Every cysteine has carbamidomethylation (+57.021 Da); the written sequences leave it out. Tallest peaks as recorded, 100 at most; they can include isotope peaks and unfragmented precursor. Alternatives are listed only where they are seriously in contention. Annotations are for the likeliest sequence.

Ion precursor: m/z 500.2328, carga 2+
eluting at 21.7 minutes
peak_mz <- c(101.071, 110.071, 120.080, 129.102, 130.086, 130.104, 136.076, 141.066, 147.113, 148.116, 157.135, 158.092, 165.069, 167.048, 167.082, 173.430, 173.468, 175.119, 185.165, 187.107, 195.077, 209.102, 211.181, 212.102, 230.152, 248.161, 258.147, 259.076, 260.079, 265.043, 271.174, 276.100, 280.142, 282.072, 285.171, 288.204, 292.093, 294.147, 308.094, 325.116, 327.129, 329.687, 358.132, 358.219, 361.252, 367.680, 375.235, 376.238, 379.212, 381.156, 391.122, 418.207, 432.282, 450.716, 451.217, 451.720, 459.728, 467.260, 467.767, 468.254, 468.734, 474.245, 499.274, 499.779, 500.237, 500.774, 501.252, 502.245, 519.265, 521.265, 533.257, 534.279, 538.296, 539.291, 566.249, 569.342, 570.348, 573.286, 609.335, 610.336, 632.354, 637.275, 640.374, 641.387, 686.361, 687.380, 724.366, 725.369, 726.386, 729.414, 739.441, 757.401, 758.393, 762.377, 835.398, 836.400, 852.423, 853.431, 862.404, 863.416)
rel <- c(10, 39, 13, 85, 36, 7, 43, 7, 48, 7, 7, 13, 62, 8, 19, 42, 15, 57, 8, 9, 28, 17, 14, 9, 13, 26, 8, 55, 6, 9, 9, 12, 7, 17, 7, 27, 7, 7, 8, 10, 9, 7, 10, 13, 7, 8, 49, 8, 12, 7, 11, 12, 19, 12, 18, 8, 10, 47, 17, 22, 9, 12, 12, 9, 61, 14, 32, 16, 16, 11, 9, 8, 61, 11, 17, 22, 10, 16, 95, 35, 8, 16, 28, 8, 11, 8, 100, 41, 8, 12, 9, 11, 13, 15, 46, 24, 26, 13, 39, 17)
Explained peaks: [(101.071, "immonium Q"), (136.076, "immonium Y"), (158.092, "y1-NH3"), (175.119, "y1"), (212.102, "b2-CH4SO"), (259.076, "b2-NH3"), (260.079, "b2-NH3 isotope"), (271.174, "y2-NH3"), (276.100, "b2"), (288.204, "y2"), (327.129, "b3-CH4SO"), (375.235, "y3"), (376.238, "y3 isotope"), (391.122, "b3"), (418.207, "y7-NH3 2+"), (521.265, "y4-NH3"), (538.296, "y4"), (609.335, "y5"), (610.336, "y5 isotope"), (724.366, "y6"), (725.369, "y6 isotope"), (835.398, "y7-NH3"), (836.400, "y7-NH3 isotope"), (852.423, "y7"), (853.431, "y7 isotope")]
Possible identities: {"M[Oxidation]QDAYSLR": "confident"}
Formula: C41H66N12O15S
Intensity explained: 38%
Cleavages seen: 7 of 7
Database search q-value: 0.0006
Species: Fusobacterium nucleatum
Precursor neutral mass: 998.451 Da

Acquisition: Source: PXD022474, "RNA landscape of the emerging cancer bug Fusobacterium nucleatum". The sample comes from Fusobacterium nucleatum subsp. nucleatum ATCC 23726. Sample conditions: strain: ATCC 23726. Digest: trypsin. Fragmentation: HCD; instrument: Orbitrap Fusion.